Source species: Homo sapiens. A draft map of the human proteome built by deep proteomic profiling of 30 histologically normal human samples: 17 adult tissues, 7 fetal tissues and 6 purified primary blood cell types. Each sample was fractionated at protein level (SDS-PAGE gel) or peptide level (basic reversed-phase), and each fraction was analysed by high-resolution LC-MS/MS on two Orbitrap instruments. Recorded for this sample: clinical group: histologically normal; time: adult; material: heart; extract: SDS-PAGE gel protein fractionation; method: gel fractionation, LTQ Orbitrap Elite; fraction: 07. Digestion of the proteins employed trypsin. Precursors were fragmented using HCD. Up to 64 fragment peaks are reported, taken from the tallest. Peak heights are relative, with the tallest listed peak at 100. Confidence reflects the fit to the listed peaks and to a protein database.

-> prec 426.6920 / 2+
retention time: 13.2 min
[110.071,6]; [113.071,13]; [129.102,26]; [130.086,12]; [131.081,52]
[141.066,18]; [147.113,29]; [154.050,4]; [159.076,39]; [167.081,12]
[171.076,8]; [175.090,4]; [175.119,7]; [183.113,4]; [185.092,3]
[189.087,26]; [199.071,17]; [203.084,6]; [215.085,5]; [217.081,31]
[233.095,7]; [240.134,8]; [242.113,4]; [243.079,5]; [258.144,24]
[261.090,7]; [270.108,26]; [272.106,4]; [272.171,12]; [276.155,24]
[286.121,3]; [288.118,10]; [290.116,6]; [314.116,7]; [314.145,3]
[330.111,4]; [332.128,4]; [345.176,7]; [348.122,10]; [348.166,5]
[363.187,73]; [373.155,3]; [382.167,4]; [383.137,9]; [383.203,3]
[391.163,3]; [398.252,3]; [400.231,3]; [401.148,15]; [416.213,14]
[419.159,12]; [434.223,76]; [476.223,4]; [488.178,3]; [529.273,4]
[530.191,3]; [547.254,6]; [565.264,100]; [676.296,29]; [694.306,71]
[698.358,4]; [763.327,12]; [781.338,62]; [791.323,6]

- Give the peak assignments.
  147.113 is y1 +K, 276.155 is y2 +E, 363.187 is y3 +S, 434.223 is y4 +A, 565.264 is y5 +M, 694.306 is y6 +E, 781.338 is y7 +S, 159.076 is b2 +AS, 288.118 is b3 +E, 419.159 is b4 +M, 129.102 is y1-H2O, 130.086 is y1-NH3, 258.144 is y2-H2O, 345.176 is y3-H2O, 416.213 is y4-H2O, 547.254 is y5-H2O, 676.296 is y6-H2O, 763.327 is y7-H2O, 382.167 is y7-H2O++, 141.066 is b2-H2O, 270.108 is b3-H2O, 401.148 is b4-H2O, 131.081 is a2, 391.163 is a4, 175.090 is internal MA-CO, 189.087 is internal SE-CO, 199.071 is internal SE-H2O, 203.084 is internal MA, 217.081 is internal SE, 233.095 is internal EM-CO, 243.079 is internal EM-H2O, 261.090 is internal EM, 272.106 is internal MAS-H2O, 290.116 is internal MAS, 314.116 is internal EMA-H2O, 330.111 is internal SEM-H2O, 332.128 is internal EMA, 348.122 is internal SEM

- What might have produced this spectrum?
  ASEMASEK, very high, 99%

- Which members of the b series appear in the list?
  b2, b3 and b4.